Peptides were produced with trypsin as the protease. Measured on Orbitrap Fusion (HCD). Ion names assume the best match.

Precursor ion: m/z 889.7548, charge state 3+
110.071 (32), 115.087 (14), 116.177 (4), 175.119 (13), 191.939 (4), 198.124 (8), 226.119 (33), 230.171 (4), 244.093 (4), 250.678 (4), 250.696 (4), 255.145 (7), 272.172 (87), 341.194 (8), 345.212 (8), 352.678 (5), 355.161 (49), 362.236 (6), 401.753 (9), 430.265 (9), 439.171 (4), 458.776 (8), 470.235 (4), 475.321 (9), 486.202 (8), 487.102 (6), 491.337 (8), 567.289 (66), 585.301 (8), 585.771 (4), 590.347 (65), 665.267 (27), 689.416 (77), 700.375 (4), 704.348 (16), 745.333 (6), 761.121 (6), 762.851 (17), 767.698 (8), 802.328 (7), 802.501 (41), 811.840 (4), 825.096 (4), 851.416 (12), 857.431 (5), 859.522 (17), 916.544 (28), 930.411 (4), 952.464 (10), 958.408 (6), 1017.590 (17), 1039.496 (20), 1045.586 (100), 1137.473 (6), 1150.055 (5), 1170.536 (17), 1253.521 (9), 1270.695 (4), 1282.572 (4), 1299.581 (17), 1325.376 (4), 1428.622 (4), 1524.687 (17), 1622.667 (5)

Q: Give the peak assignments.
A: 175.12: y1, 272.17: y2, 439.17: y3, 665.27: y5, 802.33: y6, 1137.47: y9, 1622.67: y13, 811.84: y13 2+, 362.24: b1, 475.32: b2, 590.35: b3, 689.42: b4, 802.50: b5, 859.52: b6, 916.54: b7, 1045.59: b8, 1270.70: b10, 255.15: y2-NH3, 341.19: y3-H3PO4, 470.24: y4-H3PO4, 567.29: y5-H3PO4, 704.35: y6-H3PO4, 352.68: y6-H3PO4 2+, 851.42: y7-H3PO4, 952.46: y8-H3PO4, 1039.50: y9-H3PO4, 1170.54: y10-H3PO4, 585.77: y10-H3PO4 2+, 1299.58: y11-H3PO4, 1524.69: y13-H3PO4, 762.85: y13-H3PO4 2+, 1017.59: a8, 198.12: int PQ-CO, 226.12: int PQ, 244.09: int GGE, 355.16: int EPQ, 486.20: int PQEM, 110.07: imm. H

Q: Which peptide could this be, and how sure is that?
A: (tmtpro)-GLDVLGGEPQEMSTFHPES(ph)PR (near certain)